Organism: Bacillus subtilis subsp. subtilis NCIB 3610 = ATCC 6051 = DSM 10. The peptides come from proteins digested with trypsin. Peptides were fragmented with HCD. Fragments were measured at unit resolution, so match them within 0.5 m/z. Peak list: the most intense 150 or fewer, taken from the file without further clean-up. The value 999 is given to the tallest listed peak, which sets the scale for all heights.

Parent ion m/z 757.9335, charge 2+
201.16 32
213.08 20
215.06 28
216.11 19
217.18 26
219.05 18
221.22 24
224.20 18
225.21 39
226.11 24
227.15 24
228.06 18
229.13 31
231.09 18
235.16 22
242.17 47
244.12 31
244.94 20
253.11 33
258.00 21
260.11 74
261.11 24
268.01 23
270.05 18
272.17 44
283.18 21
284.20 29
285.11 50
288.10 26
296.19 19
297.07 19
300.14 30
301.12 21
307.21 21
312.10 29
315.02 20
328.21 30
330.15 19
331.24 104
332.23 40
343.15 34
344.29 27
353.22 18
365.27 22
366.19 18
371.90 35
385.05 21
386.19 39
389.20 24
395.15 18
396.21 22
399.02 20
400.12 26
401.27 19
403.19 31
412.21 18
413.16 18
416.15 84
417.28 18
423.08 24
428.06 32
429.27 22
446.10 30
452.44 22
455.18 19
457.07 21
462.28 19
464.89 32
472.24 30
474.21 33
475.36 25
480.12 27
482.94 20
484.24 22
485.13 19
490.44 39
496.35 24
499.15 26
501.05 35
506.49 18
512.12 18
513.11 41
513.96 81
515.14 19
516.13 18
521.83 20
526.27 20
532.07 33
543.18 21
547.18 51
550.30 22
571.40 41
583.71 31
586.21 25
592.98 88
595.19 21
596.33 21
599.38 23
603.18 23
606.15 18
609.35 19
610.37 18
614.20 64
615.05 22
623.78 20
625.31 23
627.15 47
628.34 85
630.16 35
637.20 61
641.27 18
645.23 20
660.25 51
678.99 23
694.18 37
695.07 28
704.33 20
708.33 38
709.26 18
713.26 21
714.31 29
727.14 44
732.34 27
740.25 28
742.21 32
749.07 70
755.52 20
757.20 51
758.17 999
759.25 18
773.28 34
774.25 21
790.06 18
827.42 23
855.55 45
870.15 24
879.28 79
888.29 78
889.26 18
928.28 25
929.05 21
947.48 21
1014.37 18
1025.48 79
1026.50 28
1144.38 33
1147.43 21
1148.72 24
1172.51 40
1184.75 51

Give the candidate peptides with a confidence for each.
KLTFHDILTDALK
Certainty: secure

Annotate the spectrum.
242.17 b2, 260.11 y2, 315.02 a3, 331.24 y3, 343.15 b3, 446.10 y4, 462.28 a4, 472.24 b4-H2O, 547.18 y5, 599.38 a5, 609.35 b5-H2O, 627.15 b5, 628.34 b11 2+ or y11-H2O 2+, 660.25 y6, 742.21 b6, 749.07 precursor-H2O 2+, 773.28 y7, 774.25 y7 iso1, 855.55 b7, 888.29 y8, 889.26 y8 iso1, 1025.48 y9, 1026.50 y9 iso1, 1172.51 y10, 1184.75 b10

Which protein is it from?
Long-chain-fatty-acid--CoA ligase (lcfA, P94547), residues 49 to 61.

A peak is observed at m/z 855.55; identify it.
It is b7 at m/z 855.55: the first 7 residues (KLTFHDI), charge 1+.

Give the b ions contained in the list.
b2, b3, b5, b6, b7 and b10.